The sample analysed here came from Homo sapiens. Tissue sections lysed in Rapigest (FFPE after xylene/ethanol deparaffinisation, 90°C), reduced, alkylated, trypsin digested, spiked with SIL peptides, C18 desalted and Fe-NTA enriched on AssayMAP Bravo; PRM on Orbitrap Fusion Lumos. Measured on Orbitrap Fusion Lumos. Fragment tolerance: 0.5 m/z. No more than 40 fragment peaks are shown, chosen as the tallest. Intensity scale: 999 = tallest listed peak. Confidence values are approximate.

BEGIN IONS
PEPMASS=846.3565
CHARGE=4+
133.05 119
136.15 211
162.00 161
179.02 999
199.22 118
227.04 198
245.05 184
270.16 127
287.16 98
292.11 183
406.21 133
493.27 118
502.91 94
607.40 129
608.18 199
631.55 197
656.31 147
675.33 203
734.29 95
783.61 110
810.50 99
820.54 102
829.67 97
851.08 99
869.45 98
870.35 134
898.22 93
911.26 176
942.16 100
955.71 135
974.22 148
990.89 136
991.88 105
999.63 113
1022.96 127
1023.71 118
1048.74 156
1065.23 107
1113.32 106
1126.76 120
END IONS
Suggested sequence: no confident match
Measured neutral mass: 3381.397 Da